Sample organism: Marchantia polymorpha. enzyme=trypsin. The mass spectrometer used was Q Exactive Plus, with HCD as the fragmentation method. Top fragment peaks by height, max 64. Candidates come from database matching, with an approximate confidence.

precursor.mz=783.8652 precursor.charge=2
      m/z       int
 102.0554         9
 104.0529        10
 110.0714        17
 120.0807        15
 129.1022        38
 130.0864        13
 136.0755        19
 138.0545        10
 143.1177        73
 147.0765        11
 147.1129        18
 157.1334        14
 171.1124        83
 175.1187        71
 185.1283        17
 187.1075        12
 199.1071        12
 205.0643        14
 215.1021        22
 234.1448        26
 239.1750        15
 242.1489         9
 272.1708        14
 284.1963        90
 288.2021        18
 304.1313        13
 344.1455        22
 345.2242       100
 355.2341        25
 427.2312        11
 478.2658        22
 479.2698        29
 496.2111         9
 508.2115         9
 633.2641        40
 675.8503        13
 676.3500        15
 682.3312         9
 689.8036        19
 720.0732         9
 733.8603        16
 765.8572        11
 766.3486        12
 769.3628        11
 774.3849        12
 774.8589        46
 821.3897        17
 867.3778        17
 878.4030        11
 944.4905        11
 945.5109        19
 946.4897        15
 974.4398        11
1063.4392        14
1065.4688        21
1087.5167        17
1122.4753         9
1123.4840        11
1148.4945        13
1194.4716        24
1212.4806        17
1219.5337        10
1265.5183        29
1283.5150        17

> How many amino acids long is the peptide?
Number of residues: 15.

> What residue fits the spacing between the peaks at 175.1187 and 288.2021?
The residue mass of leucine or isoleucine (L/I) is 113.0841, which matches the gap of 113.0834.

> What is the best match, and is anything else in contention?
GILAM[Oxidation]DESNATCGLR (high)

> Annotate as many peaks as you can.
immonium E at 102.0554, immonium M at 104.0529, a2 at 143.1177, int LA-CO at 157.1334, b2 at 171.1124, y1 at 175.1187, int LA at 185.1283, int TC at 205.0643, b3 at 284.1963, y2 at 288.2021, y3 at 345.2242, b4 at 355.2341, y12-H2O++ at 633.2641, y13-H2O++ at 689.8036, precursor-H2O++ at 774.8589, y8 at 821.3897, y10 at 1065.4688, y11-CH4SO at 1148.4945, y11-H2O at 1194.4716, y12-CH4SO at 1219.5337, y12-H2O at 1265.5183

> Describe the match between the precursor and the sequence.
Calculated m/z: 783.8662; error: -1.2 ppm.

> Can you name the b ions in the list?
b2, b3 and b4.

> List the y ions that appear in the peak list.
y1, y2, y3, y8 and y10.

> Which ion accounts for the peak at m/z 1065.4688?
m/z 1065.4688 is y10: the last 10 residues (DESNATCGLR), charge 1+.